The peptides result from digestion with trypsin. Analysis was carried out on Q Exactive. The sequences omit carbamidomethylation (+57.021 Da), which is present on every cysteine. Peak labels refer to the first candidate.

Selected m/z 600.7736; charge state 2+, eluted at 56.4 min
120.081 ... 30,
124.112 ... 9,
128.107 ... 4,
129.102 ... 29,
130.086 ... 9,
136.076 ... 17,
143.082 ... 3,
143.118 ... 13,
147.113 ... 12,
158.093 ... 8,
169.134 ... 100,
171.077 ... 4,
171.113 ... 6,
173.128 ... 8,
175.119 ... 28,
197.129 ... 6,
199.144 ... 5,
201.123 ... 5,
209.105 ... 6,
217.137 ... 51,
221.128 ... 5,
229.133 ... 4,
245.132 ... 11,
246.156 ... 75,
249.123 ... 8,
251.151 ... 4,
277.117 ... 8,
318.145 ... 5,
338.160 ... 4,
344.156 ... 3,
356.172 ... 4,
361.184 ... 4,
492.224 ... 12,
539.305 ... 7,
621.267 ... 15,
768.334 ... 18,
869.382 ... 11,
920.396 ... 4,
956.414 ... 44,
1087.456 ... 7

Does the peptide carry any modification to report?
No, none.

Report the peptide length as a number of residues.
Residue count: 10.

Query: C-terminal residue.
R = arginine.

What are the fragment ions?
120.081 Imm-F
158.093 y1-NH3
175.119 y1
217.137 a2
221.128 int. TF-CO
245.132 b2
246.156 y2
249.123 int. TF
277.117 int. FE
344.156 y3-NH3
361.184 y3
492.224 y4
621.267 y5
768.334 y6
869.382 y7
956.414 y8
1087.456 y9

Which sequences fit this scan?
LMSTFEMDAR
Assignment confidence: 99%

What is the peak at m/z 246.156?
Peak at m/z 246.156, assigned y2: the last 2 residues (AR), charge 1+.

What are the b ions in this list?
b2.

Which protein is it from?
Uncharacterized protein (TDE_1991, Q73L74), residues 206 to 215; number of other genes with the same peptide: 6.

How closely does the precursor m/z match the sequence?
Using the theoretical m/z of 600.7730, one obtains an error of +1.0 ppm.